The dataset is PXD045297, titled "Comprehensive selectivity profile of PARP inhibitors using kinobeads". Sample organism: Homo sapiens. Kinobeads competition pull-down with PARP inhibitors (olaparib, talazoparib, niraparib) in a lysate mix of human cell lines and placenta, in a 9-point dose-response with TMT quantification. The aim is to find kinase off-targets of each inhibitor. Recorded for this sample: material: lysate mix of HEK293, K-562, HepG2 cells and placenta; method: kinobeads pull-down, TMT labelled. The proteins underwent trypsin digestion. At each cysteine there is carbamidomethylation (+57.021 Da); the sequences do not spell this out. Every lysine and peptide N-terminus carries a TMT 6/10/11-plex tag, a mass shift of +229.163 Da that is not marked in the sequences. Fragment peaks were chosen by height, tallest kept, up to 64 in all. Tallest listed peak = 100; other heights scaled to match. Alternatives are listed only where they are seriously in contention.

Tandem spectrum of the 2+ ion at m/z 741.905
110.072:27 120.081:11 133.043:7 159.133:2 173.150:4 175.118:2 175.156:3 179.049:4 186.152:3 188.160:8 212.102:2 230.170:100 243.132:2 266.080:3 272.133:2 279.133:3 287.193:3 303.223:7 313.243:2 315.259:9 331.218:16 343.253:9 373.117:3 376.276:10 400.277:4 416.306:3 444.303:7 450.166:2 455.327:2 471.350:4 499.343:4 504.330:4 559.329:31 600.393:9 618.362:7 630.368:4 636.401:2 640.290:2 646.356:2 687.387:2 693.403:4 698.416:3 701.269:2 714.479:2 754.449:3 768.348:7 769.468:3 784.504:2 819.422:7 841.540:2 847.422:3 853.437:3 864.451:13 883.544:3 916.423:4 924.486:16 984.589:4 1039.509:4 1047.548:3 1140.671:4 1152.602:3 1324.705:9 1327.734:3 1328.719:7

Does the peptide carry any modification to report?
None.

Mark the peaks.
279.133 -> y2 +PY; 636.401 -> y3 +K; 853.437 -> y5 +GC; 924.486 -> y6 +A; 1039.509 -> y7 +D; 1152.602 -> y8 +I; 331.218 -> b1 +T; 444.303 -> b2 +I; 559.329 -> b3 +D; 630.368 -> b4 +A; 687.387 -> b5 +G; 847.422 -> b6 +C; 303.223 -> a1; 416.306 -> a2; 819.422 -> a6; 646.356 -> internal-AGCK; 133.043 -> Imm-C(cam); 230.170 -> cleaved tag

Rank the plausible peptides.
TIDAGCKPY
Assignment confidence: 99%

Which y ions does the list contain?
y2, y3, y5, y6, y7 and y8.

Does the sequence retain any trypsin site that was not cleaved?
None present.